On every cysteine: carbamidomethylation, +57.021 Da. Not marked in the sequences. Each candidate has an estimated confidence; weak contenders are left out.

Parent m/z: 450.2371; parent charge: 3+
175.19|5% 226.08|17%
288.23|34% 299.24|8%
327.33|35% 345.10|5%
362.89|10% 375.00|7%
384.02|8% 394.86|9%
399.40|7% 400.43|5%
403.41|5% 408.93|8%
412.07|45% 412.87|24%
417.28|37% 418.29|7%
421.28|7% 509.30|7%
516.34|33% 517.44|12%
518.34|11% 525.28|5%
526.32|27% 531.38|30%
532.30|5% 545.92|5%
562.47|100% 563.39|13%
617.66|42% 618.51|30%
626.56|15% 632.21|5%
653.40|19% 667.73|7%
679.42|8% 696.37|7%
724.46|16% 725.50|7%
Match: PQGQDVAHVEIR
Posterior probability: 99%
Modifications: none
Elemental formula: C57H93N19O19
Error: -0.0 ppm
Share of listed intensity explained: 68%
Protein: Tim44-like domain-containing protein (MXAN_3756, Q1D5Y5)
Protein positions: 409-420
Precursor neutral mass: 1347.689 Da
Specificity: one end was not made by the enzyme
Assignments: 175.19 [y1], 288.23 [y2], 417.28 [y3], 516.34 [y4], 653.40 [y5], 327.33 [y5++], 724.46 [y6], 362.89 [y6++], 412.07 [y7++], 562.47 [y10++], 626.56 [y11++], 226.08 [b2], 526.32 [b5], 696.37 [b7], 531.38 [b10++], 403.41 [y7-H2O++], 509.30 [b5-NH3], 418.29 [y3 isotope], 517.44 [y4 isotope], 725.50 [y6 isotope]

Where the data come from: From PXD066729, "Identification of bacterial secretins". Cell envelopes isolated by mechanical breakage and differential centrifugation, Triton X-100 autolysis, ultracentrifugation, CsCl and sucrose gradients; nozzle-enriched fractions or SDS-PAGE bands trypsin-digested; label-free LC-MS/MS on Orbitrap Elite. Experimental condition: organism: Microcoleus autumnalis (Phormidium autumnale); material: cell envelope. Proteolysis: trypsin. Instrument: LTQ Orbitrap Elite, CID. Expect fragment mass errors of up to 0.5 m/z.